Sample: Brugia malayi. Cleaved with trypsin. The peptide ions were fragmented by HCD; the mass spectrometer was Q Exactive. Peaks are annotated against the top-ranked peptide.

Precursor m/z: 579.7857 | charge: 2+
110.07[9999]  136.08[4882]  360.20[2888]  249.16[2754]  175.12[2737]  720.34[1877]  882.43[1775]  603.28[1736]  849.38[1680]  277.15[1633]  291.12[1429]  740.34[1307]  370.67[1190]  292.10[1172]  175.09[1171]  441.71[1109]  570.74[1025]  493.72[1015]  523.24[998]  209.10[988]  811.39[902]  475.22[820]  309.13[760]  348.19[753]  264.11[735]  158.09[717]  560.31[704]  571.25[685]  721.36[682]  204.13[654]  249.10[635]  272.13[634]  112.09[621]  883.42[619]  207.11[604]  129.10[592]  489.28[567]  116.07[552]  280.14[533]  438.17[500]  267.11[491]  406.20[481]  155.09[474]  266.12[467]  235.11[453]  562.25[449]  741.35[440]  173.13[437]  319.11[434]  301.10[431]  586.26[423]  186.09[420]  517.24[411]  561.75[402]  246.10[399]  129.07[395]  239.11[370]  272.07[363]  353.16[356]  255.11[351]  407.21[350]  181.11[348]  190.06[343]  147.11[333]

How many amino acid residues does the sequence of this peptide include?
Length: 10 residues.

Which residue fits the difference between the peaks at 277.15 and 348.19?
The spacing comes out at 71.04. That corresponds to alanine (A), residue mass 71.04.

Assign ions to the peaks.
y1 +R at 175.12, y3 +GQ at 360.20, y4 +D at 475.22, y5 +Q at 603.28, y6 +H at 740.34, y6++ at 370.67, y7++ +A at 406.20, y8++ +A at 441.71, y9++ +Y at 523.24, b2 +IY at 277.15, b3 +A at 348.19, y1-NH3 at 158.09, a2 at 249.16, int(AH-CO) at 181.11, int(GQ) at 186.09, int(YA-CO) at 207.11, int(AH) at 209.10, int(YA) at 235.11, int(HQ) at 266.12, int(AAH) at 280.14, int(HQDG) at 438.17, imm H at 110.07, imm R-NH3 at 112.09, imm Y at 136.08

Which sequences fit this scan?
IYAAHQDGQR [very strong]